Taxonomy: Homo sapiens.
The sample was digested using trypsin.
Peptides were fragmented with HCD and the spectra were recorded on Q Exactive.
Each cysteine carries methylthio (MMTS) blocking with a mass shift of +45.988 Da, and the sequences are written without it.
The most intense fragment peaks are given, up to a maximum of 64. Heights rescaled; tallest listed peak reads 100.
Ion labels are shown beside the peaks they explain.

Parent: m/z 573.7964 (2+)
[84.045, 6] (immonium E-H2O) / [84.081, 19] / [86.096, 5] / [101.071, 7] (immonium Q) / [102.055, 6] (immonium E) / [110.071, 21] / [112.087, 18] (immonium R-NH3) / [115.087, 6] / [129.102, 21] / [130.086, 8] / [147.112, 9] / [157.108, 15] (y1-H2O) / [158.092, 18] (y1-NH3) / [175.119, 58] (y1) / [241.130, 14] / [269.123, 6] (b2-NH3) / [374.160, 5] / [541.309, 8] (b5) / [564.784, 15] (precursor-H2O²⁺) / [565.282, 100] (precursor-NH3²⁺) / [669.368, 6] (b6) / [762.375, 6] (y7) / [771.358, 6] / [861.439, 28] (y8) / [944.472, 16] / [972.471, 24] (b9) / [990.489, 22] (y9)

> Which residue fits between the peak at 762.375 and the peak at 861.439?
The gap comes to 99.064. The residue that fits is valine (V), residue mass 99.068.

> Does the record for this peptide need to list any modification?
Modifications to report: none.

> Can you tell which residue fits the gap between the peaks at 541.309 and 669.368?
The distance between the peaks is 128.059, which fits the residue mass of glutamine (Q), 128.059.

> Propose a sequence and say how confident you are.
  REVGVQSSER (prob. 99%)

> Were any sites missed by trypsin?
1; cleavage was missed after R1.

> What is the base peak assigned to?
m/z 565.282 represents precursor-NH3²⁺, namely the whole peptide after loss of ammonia.

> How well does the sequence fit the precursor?
The calculated value is m/z 573.7967, and the resulting error is -0.6 ppm.